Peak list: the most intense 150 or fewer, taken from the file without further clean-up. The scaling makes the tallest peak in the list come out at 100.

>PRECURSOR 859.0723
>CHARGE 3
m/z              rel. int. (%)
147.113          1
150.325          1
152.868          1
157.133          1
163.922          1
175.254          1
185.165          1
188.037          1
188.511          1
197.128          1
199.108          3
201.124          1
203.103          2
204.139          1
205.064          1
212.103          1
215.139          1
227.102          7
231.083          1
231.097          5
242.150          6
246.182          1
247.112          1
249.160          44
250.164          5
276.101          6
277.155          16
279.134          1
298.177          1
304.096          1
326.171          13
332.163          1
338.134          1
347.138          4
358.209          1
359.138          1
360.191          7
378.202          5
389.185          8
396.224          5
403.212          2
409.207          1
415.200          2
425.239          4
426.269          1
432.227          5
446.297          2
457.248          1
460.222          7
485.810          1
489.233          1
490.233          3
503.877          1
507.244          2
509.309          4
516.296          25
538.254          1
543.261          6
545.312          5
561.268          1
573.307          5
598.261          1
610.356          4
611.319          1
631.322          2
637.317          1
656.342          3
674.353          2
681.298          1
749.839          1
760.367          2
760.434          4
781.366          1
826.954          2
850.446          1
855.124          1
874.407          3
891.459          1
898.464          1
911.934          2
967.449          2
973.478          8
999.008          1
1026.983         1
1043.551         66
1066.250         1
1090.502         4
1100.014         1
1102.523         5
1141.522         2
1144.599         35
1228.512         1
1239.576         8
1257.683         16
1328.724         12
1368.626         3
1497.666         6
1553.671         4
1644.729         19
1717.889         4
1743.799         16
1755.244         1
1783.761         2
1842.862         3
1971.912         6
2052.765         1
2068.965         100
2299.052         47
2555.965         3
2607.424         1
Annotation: 247.112: y2 | 403.212: y3 | 516.296: y4 | 631.322: y5 | 760.367: y6 | 874.407: y7 | 973.478: y8 | 1102.523: y9 | 1239.576: y10 | 1368.626: y11 | 1497.666: y12 | 1644.729: y13 | 1743.799: y14 | 1842.862: y15 | 1971.912: y16 | 2068.965: y17 | 2299.052: y19 | 277.155: b2 | 378.202: b3 | 507.244: b4 | 1090.502: y18-H2O(2+) | 1141.522: y19-NH3(2+) | 360.191: b3-H2O | 489.233: b4-H2O | 249.160: a2 | 197.128: int. IT-H2O | 199.108: int. EP-CO | 203.103: int. TE-CO | 215.139: int. IT | 227.102: int. EP | 231.097: int. TE | 326.171: int. PEV | 425.239: int. PEVV | 250.164: a2 isotope
Plausible peptides:
1. YITEPEVVFEEHEVNEDIRPM - very strong
Molecular formula: C114H171N27O39S | Calculated monoisotopic mass: 2574.1948 Da | Matched intensity: 59% | Bond coverage: 18 of 20 | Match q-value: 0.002 | Protein match: G-rich sequence factor 1 (Grsf1, Q8C5Q4) | Residues: 348-368 | Protein's organism: Mus musculus | Neutral mass: 2574.195 Da | Residues the ladder does not order: Y1-I2, P20-M21

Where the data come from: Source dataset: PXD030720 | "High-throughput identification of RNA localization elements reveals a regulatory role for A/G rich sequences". Derived from Mus musculus. Experimental condition: material: RNA pull-down eluate from differentiated neuronal cell lysate; extract: desthiobiotinylated RNA affinity purification. The protease here was trypsin. The experiment used Q Exactive HF as its mass spectrometer. The peak lists were processed by MaxQuant, which moves fragments of known charge to their 1+ m/z.